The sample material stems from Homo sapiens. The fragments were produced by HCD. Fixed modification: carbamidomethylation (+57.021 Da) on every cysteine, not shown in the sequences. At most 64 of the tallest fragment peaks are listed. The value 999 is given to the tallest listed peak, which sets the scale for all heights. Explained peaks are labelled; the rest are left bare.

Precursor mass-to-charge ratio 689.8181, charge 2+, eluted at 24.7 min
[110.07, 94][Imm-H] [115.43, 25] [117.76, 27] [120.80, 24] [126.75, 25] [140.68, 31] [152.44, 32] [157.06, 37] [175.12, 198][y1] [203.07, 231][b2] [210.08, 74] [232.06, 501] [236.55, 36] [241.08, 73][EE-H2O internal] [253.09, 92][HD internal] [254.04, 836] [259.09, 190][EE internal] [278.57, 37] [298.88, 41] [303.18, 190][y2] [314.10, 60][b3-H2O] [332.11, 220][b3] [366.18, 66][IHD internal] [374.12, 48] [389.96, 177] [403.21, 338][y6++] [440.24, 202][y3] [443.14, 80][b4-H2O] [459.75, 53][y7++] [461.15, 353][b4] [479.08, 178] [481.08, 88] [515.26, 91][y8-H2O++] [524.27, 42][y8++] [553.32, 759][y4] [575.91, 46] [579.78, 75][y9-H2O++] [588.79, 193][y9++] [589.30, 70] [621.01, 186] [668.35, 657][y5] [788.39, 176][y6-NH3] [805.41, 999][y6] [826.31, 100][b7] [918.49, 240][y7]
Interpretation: SDEEIHDLHQR (0.99)
Molecular formula: C56H87N19O22
Intensity explained: 70%
Protein match: Epoxide hydrolase 1 (EPHX1, P07099)
Residues: 56-66
Protein's organism: Homo sapiens
Stretches of unproven order: S1-D2